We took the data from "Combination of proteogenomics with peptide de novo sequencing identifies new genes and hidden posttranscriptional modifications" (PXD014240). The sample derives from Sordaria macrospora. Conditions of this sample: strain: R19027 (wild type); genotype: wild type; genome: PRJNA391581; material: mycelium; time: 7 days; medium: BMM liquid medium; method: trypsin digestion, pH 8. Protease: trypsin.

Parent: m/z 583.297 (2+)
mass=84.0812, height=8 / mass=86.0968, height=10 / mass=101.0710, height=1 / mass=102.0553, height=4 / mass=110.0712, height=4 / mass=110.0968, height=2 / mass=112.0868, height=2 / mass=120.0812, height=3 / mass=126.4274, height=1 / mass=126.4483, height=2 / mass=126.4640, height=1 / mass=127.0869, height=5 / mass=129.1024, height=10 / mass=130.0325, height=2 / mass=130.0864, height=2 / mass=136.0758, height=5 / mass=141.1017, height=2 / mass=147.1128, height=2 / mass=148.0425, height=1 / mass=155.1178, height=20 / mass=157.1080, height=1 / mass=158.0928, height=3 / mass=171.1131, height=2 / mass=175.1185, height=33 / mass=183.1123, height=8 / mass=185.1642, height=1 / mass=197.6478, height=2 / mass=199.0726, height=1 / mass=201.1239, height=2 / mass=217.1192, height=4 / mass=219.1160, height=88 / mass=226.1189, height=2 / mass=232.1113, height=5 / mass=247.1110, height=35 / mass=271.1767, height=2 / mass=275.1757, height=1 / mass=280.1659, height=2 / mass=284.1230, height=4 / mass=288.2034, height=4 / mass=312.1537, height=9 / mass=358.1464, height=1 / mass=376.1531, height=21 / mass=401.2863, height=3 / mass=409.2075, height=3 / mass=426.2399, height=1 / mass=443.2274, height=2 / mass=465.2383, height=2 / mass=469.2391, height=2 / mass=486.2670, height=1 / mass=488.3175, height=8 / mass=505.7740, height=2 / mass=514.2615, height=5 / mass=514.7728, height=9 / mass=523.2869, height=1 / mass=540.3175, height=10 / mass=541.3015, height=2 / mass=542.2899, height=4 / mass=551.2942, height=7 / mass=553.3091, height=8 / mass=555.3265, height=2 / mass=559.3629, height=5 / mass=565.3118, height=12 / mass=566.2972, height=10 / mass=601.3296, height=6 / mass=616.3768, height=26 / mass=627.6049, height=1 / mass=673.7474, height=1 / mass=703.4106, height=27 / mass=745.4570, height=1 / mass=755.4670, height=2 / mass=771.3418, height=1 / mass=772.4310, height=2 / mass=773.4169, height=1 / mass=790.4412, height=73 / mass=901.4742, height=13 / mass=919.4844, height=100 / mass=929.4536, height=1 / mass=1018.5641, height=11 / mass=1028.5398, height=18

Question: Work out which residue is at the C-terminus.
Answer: Arginine (R).

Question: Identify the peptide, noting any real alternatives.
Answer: M(+15.99)VESSGASILR
Est. probability: 0.99

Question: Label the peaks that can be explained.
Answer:
175.1185,y1+
288.2034,y2+
401.2863,y3+
488.3175,y4+
559.3629,y5+
616.3768,y6+
703.4106,y7+
790.4412,y8+
919.4844,y9+
247.1110,b2+
376.1531,b3+
157.1080,y1-H2O+
158.0928,y1-NH3+
271.1767,y2-NH3+
772.4310,y8-H2O+
773.4169,y8-NH3+
901.4742,y9-H2O+
183.1123,b2-CH4SO+
312.1537,b3-CH4SO+
358.1464,b3-H2O+
219.1160,a2+
551.2942,parent-CH4SO++
201.1239,int(SI)
86.0968,immonium L/I
102.0553,immonium E
112.0868,immonium R-NH3

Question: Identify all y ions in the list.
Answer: y1, y2, y3, y4, y5, y6, y7, y8 and y9.

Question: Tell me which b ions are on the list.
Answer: b2 and b3.

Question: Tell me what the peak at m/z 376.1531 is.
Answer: The peak at m/z 376.1531 is the ion b3+, which here means the first 3 residues (MVE), charge 1+.

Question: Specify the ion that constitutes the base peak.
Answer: The ion at m/z 919.4844 is y9+, corresponding to the last 9 residues (ESSGASILR), charge 1+.